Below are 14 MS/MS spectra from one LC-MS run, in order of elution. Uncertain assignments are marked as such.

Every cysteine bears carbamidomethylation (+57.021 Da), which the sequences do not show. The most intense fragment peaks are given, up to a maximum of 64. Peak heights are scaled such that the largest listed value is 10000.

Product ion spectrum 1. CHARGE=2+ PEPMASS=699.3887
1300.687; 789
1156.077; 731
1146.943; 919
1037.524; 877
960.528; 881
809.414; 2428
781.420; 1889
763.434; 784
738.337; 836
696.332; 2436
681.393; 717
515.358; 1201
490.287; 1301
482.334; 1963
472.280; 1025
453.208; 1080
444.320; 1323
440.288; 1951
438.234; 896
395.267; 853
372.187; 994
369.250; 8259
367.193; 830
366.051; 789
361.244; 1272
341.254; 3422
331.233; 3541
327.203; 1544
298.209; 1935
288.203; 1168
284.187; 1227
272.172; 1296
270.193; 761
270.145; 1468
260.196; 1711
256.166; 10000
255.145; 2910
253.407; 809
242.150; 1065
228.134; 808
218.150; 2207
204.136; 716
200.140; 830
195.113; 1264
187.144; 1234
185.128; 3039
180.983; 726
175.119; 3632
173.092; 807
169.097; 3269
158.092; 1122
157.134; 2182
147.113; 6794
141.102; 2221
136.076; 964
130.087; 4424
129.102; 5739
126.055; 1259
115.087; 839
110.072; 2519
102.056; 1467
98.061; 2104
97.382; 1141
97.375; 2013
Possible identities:
* PPATAGSNLVETIK, 0.99
Cleavages seen: 9 of 13
Residues whose order the peaks leave open: A3-T4, G6-N8
Ions assigned: 102.056 [Imm-E] | 129.102 [y1-H2O] | 130.087 [y1-NH3] | 147.113 [y1] | 195.113 [b2] | 260.196 [y2] | 270.145 [int. PAT] | 327.203 [int. NLV] | 361.244 [y3] | 367.193 [b4] | 372.187 [int. GSNL] | 438.234 [b5] | 472.280 [y4-H2O] | 490.287 [y4] | 696.332 [b8] | 781.420 [a9] | 809.414 [b9] | 960.528 [y9] | 1037.524 [b11]

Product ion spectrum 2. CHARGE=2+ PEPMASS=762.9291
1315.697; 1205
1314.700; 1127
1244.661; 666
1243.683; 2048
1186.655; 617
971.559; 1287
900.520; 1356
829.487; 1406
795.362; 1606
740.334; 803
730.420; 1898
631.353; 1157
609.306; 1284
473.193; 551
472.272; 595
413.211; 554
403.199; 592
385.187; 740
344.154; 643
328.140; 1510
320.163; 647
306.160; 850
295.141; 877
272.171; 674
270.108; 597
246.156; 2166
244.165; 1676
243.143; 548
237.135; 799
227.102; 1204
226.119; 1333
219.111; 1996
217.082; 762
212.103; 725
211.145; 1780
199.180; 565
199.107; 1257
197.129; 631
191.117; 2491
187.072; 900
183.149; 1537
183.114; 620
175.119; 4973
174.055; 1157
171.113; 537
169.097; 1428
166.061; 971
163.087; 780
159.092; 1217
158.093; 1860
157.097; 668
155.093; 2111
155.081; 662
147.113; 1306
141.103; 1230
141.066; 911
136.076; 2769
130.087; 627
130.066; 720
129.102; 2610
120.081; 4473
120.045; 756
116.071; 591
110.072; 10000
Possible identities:
* LPAGSGAAAVVGAVAASR, 0.99
Cleavages seen: 9 of 17
Residues whose order the peaks leave open: L1-P2, S5-A7, G12-S17
Ions assigned: 158.093 [y1-NH3] | 175.119 [y1] | 183.149 [a2] | 211.145 [b2] | 226.119 [int. PAG] | 631.353 [y7] | 730.420 [y8] | 829.487 [y9] | 900.520 [y10] | 971.559 [y11] | 1186.655 [y14] | 1243.683 [y15] | 1314.700 [y16] | 1315.697 [y16 13C]

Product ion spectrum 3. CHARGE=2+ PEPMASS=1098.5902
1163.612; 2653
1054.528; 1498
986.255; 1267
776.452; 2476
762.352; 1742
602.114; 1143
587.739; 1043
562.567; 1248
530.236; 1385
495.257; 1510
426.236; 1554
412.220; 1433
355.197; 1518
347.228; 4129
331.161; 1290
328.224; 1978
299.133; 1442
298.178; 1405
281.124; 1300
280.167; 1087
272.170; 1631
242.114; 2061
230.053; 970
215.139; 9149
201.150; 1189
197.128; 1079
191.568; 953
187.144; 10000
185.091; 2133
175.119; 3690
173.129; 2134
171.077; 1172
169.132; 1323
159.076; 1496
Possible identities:
* TLLTTGACTLGTASAGGTTITVK via the M+1 peak, 0.60
* other, 0.40
Ions assigned: 159.076 [int. TG] | 187.144 [a2] | 197.128 [b2-H2O] | 215.139 [b2] | 328.224 [b3] | 331.161 [int. TTGA] | 347.228 [y3] | 776.452 [y8]

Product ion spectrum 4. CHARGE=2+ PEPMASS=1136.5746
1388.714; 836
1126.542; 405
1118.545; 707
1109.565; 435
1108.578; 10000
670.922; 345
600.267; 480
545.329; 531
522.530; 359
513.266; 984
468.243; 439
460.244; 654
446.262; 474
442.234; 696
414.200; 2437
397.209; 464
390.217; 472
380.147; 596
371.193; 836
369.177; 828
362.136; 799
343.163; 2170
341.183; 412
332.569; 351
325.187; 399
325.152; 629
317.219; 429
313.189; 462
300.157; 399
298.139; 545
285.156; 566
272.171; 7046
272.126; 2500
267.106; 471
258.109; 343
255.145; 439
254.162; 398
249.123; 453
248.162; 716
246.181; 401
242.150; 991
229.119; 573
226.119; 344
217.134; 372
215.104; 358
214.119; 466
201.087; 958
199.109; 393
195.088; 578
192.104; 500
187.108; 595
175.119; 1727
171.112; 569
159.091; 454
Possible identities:
* AAEAAVIDAAGGEANGVTSAVEAVK via the M+1 peak, 0.50
* AAEAAVIDAAGGEAN(deam)GVTSAVEAVK, 0.40
The extra dalton could be deamidation or an isotope peak.
Ions assigned, taking the likeliest candidate: 242.150 [int. AAV] | 246.181 [y2] | 258.109 [int. DAA] | 272.126 [b3] | 300.157 [int. IDA] | 317.219 [y3] | 325.152 [b4-H2O] | 343.163 [b4] | 371.193 [int. EAAV] | 414.200 [b5] | 446.262 [y4] | 513.266 [b6] | 545.329 [y5] | 1126.542 [b13] | 1388.714 [y15]

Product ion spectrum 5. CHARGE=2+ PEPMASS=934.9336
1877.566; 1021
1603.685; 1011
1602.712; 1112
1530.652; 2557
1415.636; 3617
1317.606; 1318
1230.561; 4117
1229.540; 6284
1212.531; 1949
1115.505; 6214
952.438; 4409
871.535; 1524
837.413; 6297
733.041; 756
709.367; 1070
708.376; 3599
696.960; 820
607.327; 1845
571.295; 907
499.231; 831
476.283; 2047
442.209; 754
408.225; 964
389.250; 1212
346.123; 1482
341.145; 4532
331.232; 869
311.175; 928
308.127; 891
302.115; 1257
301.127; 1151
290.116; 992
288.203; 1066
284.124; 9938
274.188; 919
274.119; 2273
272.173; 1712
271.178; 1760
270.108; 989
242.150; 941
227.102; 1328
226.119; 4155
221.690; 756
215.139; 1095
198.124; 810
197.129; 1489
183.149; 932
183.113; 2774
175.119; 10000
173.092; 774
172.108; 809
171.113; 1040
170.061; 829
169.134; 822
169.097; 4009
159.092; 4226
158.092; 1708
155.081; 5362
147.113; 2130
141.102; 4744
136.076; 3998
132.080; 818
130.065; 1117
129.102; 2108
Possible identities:
* IGPADWNYDETMSTLR, 0.99
Cleavages seen: 13 of 15
Residues whose order the peaks leave open: I1-G2, P3-A4
Ions assigned: 136.076 [Imm-Y] | 141.102 [int. PA-CO] | 155.081 [int. GP] | 158.092 [y1-NH3] | 159.092 [Imm-W] | 169.097 [int. PA] | 171.113 [b2] | 175.119 [y1] | 197.129 [int. TL-H2O] | 215.139 [int. TL] | 226.119 [int. GPA] | 271.178 [y2-NH3] | 274.119 [int. DW-CO] | 284.124 [int. PAD] | 288.203 [y2] | 302.115 [int. DW] | 341.145 [int. GPAD] | 346.123 [int. DET] | 389.250 [y3] | 476.283 [y4] | 607.327 [y5] | 708.376 [y6] | 837.413 [y7] | 952.438 [y8] | 1115.505 [y9] | 1212.531 [y10-NH3] | 1229.540 [y10] | 1415.636 [y11] | 1530.652 [y12]

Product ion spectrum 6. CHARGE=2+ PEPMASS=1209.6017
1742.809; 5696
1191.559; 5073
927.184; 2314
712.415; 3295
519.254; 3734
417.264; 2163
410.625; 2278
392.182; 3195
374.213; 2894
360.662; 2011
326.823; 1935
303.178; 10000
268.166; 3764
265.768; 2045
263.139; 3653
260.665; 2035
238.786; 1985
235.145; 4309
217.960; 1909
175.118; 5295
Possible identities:
* YVEVALGEQDDGDELAGPLAAGAR via the M+2 peak, 0.65
* YVEVALGEQ(deam)DDGDELAGPLAAGAR via the M+1 peak, 0.15
* other, 0.20
The extra dalton could be deamidation or an isotope peak.
Ions assigned, taking the likeliest candidate: 175.118 [y1] | 235.145 [a2] | 263.139 [b2] | 268.166 [int. GPL] | 303.178 [y3] | 374.213 [y4] | 392.182 [b3] | 712.415 [y8]

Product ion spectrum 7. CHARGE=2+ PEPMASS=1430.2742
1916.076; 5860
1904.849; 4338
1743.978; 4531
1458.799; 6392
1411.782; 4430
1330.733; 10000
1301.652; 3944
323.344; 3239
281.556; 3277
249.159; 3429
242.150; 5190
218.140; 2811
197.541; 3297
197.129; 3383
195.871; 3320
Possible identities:
* GALYQPVSGATAATIQPTIGAVQVTTSTR, 0.60
* other, 0.40
Ions assigned: 197.129 [int. PV] | 242.150 [b3] | 1330.733 [y13] | 1458.799 [y14] | 1743.978 [y17] | 1916.076 [y19]

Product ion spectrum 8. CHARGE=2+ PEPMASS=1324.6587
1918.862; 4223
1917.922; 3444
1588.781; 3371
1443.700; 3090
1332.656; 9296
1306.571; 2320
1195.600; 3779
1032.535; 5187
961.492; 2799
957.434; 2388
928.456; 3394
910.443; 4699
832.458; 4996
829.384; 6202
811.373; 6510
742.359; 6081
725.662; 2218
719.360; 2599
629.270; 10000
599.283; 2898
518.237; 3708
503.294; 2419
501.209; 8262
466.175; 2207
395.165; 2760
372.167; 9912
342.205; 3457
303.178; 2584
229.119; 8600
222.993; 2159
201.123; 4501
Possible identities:
* EVLMGSIEEAQQHYAELSESIQR via the M+1 peak, 0.90
Cleavages seen: 12 of 22
Residues whose order the peaks leave open: E1-V2, M4-I7, E8-A10, S18-E19, S20-I21, Q22-R23
Ions assigned: 201.123 [a2] | 229.119 [b2] | 303.178 [y2] | 342.205 [b3] | 372.167 [int. HYA] | 501.209 [int. HYAE] | 503.294 [y4] | 599.283 [b6-H2O] | 719.360 [y6] | 832.458 [y7] | 961.492 [y8] | 1032.535 [y9] | 1195.600 [y10] | 1332.656 [y11] | 1443.700 [y12-NH3] | 1588.781 [y13] | 1917.922 [y16]

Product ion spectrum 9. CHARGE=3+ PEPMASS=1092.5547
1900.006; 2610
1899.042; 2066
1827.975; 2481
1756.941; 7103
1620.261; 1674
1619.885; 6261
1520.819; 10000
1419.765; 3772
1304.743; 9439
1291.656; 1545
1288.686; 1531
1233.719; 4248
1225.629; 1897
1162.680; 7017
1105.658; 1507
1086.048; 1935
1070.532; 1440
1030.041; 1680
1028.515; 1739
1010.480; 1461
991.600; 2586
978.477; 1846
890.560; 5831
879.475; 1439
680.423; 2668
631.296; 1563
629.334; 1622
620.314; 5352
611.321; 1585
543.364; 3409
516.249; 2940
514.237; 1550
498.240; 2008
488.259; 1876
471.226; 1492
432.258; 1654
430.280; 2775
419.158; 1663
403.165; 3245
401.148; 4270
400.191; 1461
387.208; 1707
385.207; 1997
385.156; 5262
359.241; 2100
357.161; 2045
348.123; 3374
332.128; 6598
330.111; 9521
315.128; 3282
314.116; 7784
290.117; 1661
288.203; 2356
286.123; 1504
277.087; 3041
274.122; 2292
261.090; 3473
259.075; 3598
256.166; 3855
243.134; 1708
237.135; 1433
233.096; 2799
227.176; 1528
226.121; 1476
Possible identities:
* EMAALLM(ox)AEGGPGMAAHVTDAAGNTPLHLAALR via the M+2 peak, 0.60
* EMAALLMAEGGPGM(ox)AAHVTDAAGNTPLHLAALR via the M+2 peak, 0.40
The peaks do not settle the modification site.
Ions assigned, taking the likeliest candidate: 227.176 [int. LL] | 233.096 [a2] | 237.135 [int. HV] | 256.166 [int. AAL] | 261.090 [b2] | 274.122 [int. MAA] | 286.123 [int. PGM] | 288.203 [y2] | 314.116 [b3-H2O] | 315.128 [int. AEGG] | 330.111 [int. M(ox)AE-H2O] | 332.128 [b3] | 348.123 [int. M(ox)AE] | 357.161 [int. PGMA] | 359.241 [y3] | 385.156 [b4-H2O] | 387.208 [int. MAAL] | 403.165 [b4] | 430.280 [y4] | 498.240 [b5-H2O] | 516.249 [b5] | 543.364 [y5] | 611.321 [b6-H2O] | 629.334 [b6] | 680.423 [y6] | 890.560 [y8] | 991.600 [y9] | 1105.658 [y10] | 1162.680 [y11] | 1233.719 [y12] | 1304.743 [y13] | 1419.765 [y14] | 1520.819 [y15] | 1619.885 [y16] | 1756.941 [y17] | 1827.975 [y18] | 1899.042 [y19]

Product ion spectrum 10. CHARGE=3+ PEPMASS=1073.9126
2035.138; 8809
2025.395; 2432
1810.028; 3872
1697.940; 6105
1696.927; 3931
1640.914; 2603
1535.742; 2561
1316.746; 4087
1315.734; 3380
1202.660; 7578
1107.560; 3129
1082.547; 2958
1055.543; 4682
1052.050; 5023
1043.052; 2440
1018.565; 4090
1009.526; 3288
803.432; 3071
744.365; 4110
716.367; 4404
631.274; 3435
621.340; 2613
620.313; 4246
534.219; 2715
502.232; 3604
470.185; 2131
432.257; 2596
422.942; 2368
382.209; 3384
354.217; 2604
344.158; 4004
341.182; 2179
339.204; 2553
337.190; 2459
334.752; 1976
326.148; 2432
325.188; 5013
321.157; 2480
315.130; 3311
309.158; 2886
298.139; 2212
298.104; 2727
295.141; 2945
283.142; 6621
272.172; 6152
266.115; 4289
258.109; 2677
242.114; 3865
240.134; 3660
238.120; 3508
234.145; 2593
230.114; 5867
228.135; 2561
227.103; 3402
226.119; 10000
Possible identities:
* GTQGPPPGSYELPGALGPQVIKPSSPSFSLPR via the M+1 peak, 0.90
Cleavages seen: 8 of 31
Residues whose order the peaks leave open: G1-G4, P5-L12, P13-A15, G17-V20, K22-S25, P26-L30, P31-R32
Ions assigned: 226.119 [int. PGA] | 228.135 [y4-NH3^2] | 242.114 [int. PGS] | 272.172 [y2] | 283.142 [int. QGP] | 325.188 [int. PQV] | 326.148 [b4-H2O] | 339.204 [int. LPGA] | 344.158 [b4] | 382.209 [int. GPQV] | 502.232 [int. PPGSY] | 534.219 [int. PGSYE] | 631.274 [int. PPGSYE] | 803.432 [y7] | 1202.660 [y11] | 1315.734 [y12] | 1316.746 [y12 13C] | 1696.927 [y16] | 1697.940 [y16 13C] | 1810.028 [y17] | 2035.138 [y20]

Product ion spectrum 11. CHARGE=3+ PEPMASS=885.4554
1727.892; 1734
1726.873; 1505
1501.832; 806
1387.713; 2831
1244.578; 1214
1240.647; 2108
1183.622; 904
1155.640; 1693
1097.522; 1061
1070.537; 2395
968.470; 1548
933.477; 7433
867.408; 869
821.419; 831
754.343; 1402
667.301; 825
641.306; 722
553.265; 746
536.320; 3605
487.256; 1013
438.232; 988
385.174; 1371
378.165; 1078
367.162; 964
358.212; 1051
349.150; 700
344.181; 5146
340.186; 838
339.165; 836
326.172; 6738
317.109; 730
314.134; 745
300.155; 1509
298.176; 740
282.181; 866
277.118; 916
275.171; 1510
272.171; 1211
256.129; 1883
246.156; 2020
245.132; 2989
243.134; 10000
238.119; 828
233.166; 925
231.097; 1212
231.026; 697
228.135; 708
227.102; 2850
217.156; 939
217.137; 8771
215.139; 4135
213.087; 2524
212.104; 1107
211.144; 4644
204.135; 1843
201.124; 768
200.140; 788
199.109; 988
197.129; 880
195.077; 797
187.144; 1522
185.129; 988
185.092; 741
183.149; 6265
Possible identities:
* IETLPGTESPEIFGLHPNADITFR, 0.90
Cleavages seen: 9 of 23
Residues whose order the peaks leave open: I1-E2, L4-S9, P10-I12, P17-D20, I21-R24
Ions assigned: 215.139 [a2] | 238.119 [int. PGT-H2O] | 243.134 [b2] | 256.129 [int. PGT] | 300.155 [int. ADI] | 314.134 [int. ESP] | 340.186 [int. PEI] | 344.181 [b3] | 385.174 [int. PGTE] | 487.256 [int. PEIF] | 536.320 [y4] | 933.477 [y8] | 1070.537 [y9] | 1183.622 [y10] | 1240.647 [y11] | 1387.713 [y12] | 1726.873 [y15]

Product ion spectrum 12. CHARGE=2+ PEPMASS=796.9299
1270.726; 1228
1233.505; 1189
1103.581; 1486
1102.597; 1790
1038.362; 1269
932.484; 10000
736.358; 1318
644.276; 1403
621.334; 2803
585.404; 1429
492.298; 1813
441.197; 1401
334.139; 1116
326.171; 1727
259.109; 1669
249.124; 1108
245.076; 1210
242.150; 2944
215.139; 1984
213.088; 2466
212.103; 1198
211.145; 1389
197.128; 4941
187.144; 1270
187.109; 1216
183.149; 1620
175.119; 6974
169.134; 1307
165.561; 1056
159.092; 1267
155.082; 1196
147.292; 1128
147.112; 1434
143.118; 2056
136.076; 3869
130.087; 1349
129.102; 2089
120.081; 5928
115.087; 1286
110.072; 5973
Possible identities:
* LTEFGIPVDELGFR, 0.99
Cleavages seen: 7 of 13
Residues whose order the peaks leave open: L1-T2, E3-F4, G5-I6, P7-V8, L11-F13
Ions assigned: 120.081 [Imm-F] | 175.119 [y1] | 183.149 [int. IP-CO] | 187.144 [a2] | 197.128 [b2-H2O] | 211.145 [int. IP] | 215.139 [b2] | 245.076 [int. DE] | 326.171 [b3-H2O] | 334.139 [int. EFG] | 441.197 [int. PVDE] | 492.298 [y4] | 621.334 [y5] | 736.358 [y6] | 932.484 [y8] | 1102.597 [y10]

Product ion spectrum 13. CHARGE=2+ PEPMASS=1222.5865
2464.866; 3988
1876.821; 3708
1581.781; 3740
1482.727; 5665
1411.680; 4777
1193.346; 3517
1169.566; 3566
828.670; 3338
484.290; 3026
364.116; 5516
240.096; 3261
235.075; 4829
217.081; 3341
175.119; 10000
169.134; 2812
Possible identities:
* M(ox)SELEQQVAELTMQTEYQLR via the M+1 peak, 0.90
Cleavages seen: 7 of 19
Residues whose order the peaks leave open: M1-S2, L4-Q7, E10-L11, T12-L19
Ions assigned: 175.119 [y1] | 217.081 [int. SE] | 235.075 [b2] | 364.116 [b3] | 1169.566 [y9] | 1411.680 [y11] | 1482.727 [y12] | 1581.781 [y13]

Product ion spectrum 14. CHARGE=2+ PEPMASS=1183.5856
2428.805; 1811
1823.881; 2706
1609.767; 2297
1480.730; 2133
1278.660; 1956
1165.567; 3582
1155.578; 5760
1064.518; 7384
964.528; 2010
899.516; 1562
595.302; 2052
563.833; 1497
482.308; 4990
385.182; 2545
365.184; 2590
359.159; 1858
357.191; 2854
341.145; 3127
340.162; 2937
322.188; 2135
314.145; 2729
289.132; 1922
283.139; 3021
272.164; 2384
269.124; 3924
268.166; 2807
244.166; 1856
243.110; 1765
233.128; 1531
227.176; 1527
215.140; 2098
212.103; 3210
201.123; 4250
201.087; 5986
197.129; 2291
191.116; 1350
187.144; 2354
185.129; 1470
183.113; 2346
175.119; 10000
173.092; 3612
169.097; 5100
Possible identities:
* AAGGGAASAAAEAMLTPGSSVLSMMR via the M+1 peak, 0.90
Cleavages seen: 8 of 25
Residues whose order the peaks leave open: A1-G5, A7-A11, A13-M14, P17-M25
Ions assigned: 175.119 [y1] | 243.110 [int. AGGG] | 289.132 [y2-NH3] | 314.145 [b5] | 385.182 [b6] | 1064.518 [y10] | 1165.567 [y11] | 1278.660 [y12] | 1480.730 [y14] | 1609.767 [y15] | 1823.881 [b22-H2O]

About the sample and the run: Sample from Chlamydomonas reinhardtii. The sample: strain: M32; genotype: wild type; material: isolated cilia. Digested with trypsin. Acquired on Q Exactive HF with HCD.